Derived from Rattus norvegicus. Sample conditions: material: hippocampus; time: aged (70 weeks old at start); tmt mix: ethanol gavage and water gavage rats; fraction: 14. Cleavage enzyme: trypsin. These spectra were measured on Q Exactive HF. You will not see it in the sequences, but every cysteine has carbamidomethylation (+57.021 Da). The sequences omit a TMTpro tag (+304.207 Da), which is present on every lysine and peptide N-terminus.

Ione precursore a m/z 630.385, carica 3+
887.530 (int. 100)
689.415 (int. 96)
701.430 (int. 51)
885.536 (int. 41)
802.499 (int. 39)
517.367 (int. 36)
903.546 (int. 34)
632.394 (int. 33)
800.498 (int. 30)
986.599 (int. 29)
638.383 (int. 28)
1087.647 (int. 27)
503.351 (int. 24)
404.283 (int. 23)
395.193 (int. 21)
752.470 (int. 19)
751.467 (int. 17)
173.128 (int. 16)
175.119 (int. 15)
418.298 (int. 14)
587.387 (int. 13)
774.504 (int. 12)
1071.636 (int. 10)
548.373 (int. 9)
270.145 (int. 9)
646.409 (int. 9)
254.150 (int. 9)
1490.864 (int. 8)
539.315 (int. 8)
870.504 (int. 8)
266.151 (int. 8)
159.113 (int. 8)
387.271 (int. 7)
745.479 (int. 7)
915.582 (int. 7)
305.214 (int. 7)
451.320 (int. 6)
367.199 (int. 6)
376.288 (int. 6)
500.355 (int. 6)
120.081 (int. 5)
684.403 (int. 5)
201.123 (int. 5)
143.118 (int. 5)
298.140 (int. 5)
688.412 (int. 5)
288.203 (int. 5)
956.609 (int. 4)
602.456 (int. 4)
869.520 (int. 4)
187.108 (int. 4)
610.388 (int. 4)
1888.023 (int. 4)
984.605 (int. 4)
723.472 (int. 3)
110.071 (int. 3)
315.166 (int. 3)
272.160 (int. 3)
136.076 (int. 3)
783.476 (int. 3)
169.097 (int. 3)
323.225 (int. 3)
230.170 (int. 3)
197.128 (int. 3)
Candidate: VVEGITVSVNSIVIR, confident
PTMs: only the fixed ones; Matched intensity: 72%; Source protein: Similar to CG31653-PA, isoform CRA_a (Bltp3b, A6IFS5); Position in protein: 121-135; Observed mass: 1888.133 Da
Fragment ions: [(159.113, "internal VS-CO"), (169.097, "internal VS-H2O"), (173.128, "internal TV-CO"), (175.119, "y1"), (187.108, "internal VS"), (201.123, "internal TV"), (254.150, "internal GIT-H2O"), (272.160, "internal GIT"), (288.203, "y2"), (305.214, "intact tag"), (315.166, "internal NSI"), (376.288, "a1"), (387.271, "y3"), (404.283, "b1"), (500.355, "y4"), (503.351, "b2"), (587.387, "y5"), (632.394, "b3"), (684.403, "y6-NH3"), (689.415, "b4"), (701.430, "y6"), (774.504, "a5"), (783.476, "y7-NH3"), (800.498, "y7"), (802.499, "b5"), (869.520, "y8-H2O"), (870.504, "y8-NH3"), (885.536, "b6-H2O"), (887.530, "y8"), (903.546, "b6"), (984.605, "b7-H2O"), (986.599, "y9"), (1071.636, "b8-H2O"), (1087.647, "y10")]